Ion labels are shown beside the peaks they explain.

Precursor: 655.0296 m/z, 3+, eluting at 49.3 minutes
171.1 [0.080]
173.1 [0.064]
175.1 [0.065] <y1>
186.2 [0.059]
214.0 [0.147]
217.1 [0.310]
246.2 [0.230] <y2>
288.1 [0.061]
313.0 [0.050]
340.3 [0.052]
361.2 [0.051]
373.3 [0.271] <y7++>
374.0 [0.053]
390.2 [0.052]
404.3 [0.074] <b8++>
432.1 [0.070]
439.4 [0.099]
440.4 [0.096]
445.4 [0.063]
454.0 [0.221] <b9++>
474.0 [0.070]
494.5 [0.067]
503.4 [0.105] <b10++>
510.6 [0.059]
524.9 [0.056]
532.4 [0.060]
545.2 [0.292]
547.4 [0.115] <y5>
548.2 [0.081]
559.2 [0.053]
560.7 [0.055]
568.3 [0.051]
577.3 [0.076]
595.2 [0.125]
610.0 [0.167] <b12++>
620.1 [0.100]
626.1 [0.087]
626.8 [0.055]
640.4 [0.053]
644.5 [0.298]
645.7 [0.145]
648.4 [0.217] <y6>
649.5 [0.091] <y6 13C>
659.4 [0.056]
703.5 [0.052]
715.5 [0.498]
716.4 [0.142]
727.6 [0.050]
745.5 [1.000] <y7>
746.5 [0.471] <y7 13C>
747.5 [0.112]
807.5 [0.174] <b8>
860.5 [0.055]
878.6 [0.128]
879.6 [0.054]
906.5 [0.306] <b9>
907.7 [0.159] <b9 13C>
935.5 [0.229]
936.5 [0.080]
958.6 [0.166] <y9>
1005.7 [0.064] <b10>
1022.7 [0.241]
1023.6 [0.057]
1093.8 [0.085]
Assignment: AQGQHTLAVVNVPTSTIAR [99%]
Molecular formula: C84H143N27O27 | Precursor error: +1.2 ppm | Intensity explained: 44% | Protein: Glutamine--fructose-6-phosphate aminotransferase [isomerizing] (glmS, A0AAX3WDS7) | Observed mass: 1962.067 Da | Residues whose order the peaks leave open: A1-A8, N11-V12, S15-I17

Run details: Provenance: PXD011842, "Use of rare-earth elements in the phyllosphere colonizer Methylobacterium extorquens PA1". Organism(s): Methylorubrum extorquens PA1. Experimental condition: strain: PA1; material: bacterial cells; setting: in planta (Arabidopsis thaliana phyllosphere). Proteins were proteolysed with trypsin. Instrument = Orbitrap Fusion; fragmentation = HCD. Low-resolution MS/MS; allow 0.5 m/z on fragment masses.